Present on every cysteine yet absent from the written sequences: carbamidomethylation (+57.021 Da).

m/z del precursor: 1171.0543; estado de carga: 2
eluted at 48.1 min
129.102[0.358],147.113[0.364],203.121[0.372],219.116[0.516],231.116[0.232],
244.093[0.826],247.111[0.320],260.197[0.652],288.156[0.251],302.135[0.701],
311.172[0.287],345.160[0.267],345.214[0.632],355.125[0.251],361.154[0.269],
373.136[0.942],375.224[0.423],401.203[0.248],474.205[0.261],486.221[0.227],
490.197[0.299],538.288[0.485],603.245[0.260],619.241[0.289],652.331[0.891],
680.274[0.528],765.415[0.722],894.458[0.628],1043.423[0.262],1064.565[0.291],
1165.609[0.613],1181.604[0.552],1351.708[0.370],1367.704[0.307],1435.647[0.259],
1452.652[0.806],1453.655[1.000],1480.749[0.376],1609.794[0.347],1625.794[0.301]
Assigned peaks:
* 129.102 = y1-H2O+
* 147.113 = y1+
* 219.116 = a2+
* 244.093 = internal NE
* 247.111 = b2+
* 260.197 = y2+
* 288.156 = internal SVT
* 355.125 = internal NEE-H2O
* 361.154 = b3+
* 373.136 = internal NEE
* 375.224 = y3+
* 401.203 = internal TK(ac)E
* 486.221 = internal NEEL
* 490.197 = b4+
* 538.288 = y4+
* 619.241 = b5+
* 652.331 = y5+
* 765.415 = y6+
* 894.458 = y7+
* 1064.565 = y8+
* 1165.609 = y9+
* 1351.708 = y11+
* 1480.749 = y12+
* 1609.794 = y13+
* 1625.794 = b14-CH4SO+
Candidate: M(ox)VNEELEESVTK(ac)ELNYDLK (0.90)
Formula: C100H161N23O39S
Theoretical neutral mass: 2340.1043 Da
Precursor error: -4.4 ppm
Backbone bonds with an ion: 16 of 18
Order not fixed by the main ion series: M1-V2, S9-V10

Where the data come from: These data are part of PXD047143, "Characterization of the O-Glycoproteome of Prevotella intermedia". organism=Prevotella intermedia ATCC 25611 = DSM 20706. Recorded for this sample: strain: ATCC 25611. For digestion, trypsin was used. Recorded on Orbitrap Fusion Lumos.